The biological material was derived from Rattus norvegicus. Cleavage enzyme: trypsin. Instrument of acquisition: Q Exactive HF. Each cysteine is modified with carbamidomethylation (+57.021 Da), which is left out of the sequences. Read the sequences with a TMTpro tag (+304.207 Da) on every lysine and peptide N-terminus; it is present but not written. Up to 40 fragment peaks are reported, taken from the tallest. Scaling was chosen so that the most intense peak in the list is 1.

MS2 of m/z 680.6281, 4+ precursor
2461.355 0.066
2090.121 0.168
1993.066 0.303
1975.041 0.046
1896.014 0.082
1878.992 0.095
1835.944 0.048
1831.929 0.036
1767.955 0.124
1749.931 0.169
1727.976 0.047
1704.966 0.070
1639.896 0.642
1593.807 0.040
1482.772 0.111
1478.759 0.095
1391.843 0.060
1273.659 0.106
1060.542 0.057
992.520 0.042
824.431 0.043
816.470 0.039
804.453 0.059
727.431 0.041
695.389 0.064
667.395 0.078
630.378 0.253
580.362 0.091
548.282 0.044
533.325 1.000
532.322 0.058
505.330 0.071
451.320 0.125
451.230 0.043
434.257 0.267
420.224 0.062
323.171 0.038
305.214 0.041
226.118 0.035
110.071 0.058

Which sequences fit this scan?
{"EVPPPQQPLRPPSPAEDEK": "99%"}

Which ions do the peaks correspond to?
b2+ at 533.33; y12+ at 1639.90; y15+ at 1993.07; b1+ at 434.26; b3+ at 630.38; y13-H2O+ at 1749.93; y16+ at 2090.12; y1+ at 451.32; y13+ at 1767.96; y9+ at 1273.66; y14-NH3+ at 1878.99; y2+ at 580.36; y14+ at 1896.01; a2+ at 505.33; y3+ at 695.39; PPPQ internal at 420.22; b13+ at 1727.98; y15-H2O+ at 1975.04; PPPQQ internal at 548.28; PPQQ internal at 451.23; y4+ at 824.43; y6+ at 992.52; tag ion at 305.21; b4+ at 727.43; PPQ internal at 323.17; PQ internal at 226.12

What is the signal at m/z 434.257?
The signal at m/z 434.257 is annotated b1+: the first residue (E), charge 1+.

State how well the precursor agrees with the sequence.
The calculated m/z is 680.6282, so the error is -0.2 ppm.